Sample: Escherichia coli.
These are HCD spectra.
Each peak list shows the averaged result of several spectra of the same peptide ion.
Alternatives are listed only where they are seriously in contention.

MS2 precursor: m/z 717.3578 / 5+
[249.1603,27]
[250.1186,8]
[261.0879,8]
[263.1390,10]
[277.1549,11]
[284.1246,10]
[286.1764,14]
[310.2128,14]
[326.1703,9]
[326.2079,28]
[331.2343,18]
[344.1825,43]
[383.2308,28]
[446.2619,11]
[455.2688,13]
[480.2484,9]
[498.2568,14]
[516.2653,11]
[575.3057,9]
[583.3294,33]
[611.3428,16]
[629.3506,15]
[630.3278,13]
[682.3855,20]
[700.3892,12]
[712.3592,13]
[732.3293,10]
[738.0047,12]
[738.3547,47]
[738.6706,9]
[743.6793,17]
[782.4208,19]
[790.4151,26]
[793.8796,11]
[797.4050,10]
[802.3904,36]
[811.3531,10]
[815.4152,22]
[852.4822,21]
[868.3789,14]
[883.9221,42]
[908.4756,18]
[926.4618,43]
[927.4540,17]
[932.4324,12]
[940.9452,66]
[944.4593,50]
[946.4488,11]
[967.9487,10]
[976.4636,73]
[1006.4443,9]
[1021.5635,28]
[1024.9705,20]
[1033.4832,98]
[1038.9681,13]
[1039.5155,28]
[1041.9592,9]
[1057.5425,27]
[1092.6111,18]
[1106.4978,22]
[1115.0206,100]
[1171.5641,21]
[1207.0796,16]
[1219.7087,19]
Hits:
- TLATELADELLAIYNANYQSEYRVEHEDIAK, confident
Elemental formula: C158H244N40O55
Monoisotopic mass: 3581.7526 Da
Explained intensity: 65%
Bonds covered: 21 of 30
Organism: Escherichia coli
Order not shown by the fragments: T1-A3, T4-E5, S20-E21, Y22-E25, I29-K31
Matched peaks:
  331.2343 y3
  446.2619 y4
  575.3057 y5
  712.3592 y6
  630.3278 y10^2+
  738.3547 y12^2+
  802.3904 y13^2+
  883.9221 y14^2+
  940.9452 y15^2+
  976.4636 y16^2+
  1033.4832 y17^2+
  1115.0206 y18^2+
  743.6793 y18^3+
  1171.5641 y19^2+
  1207.0796 y20^2+
  286.1764 b3
  516.2653 b5
  629.3506 b6
  700.3892 b7
  815.4152 b8
  944.4593 b9
  1057.5425 b10
  793.8796 y13-NH3^2+
  932.4324 y15-NH3^2+
  967.9487 y16-NH3^2+
  1024.9705 y17-NH3^2+
  1106.4978 y18-NH3^2+
  498.2568 b5-H2O
  611.3428 b6-H2O
  797.4050 b8-H2O
  249.1603 int IY-CO
  277.1549 int IY
  326.1703 int TEL-H2O
  344.1825 int TEL